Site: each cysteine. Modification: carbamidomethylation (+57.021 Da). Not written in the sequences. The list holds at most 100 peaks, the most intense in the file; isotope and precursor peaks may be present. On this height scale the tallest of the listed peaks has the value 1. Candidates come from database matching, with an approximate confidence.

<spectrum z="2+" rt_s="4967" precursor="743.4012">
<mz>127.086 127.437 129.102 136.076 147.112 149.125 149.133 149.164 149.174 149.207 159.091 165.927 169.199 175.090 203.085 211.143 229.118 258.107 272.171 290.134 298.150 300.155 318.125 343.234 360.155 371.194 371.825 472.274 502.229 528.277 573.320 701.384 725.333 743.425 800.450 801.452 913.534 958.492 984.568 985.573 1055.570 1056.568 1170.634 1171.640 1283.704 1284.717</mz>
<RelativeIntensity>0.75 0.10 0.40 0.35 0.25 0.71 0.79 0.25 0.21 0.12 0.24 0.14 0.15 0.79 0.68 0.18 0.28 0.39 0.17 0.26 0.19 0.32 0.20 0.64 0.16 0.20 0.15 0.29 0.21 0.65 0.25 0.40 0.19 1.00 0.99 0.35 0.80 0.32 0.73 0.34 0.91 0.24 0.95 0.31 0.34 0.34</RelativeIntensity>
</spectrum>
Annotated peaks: 129.102 y1-H2O, 147.112 y1, 175.090 a2, 203.085 b2, 229.118 int LD, 258.107 int DAA, 300.155 int LDA, 343.234 y3, 360.155 int MLD, 371.194 int LDAA, 472.274 y4, 502.229 b5, 573.320 y5, 701.384 y6, 800.450 y7, 801.452 y7 M+1, 913.534 y8, 984.568 y9, 985.573 y9 M+1, 1170.634 y11, 1171.640 y11 M+1, 1283.704 y12, 1284.717 y12 M+1
Candidate sequences:
1) AMLDAALVQTEPVK, 99%
Modifications: none; Precursor mass error: -2.0 ppm; Matched intensity: 56%; Cleavages seen: 10 of 13; Source protein: Pleckstrin homology domain-containing family A member 5 (PLEKHA5, Q9HAU0); Position in protein: 262-275; Species: Homo sapiens; Precursor neutral mass: 1484.788 Da

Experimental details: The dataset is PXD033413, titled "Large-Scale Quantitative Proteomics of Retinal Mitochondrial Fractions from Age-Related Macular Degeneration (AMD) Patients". The specimen is from Homo sapiens. Enzyme used for proteolysis: trypsin. Instrument used: Orbitrap Fusion Lumos.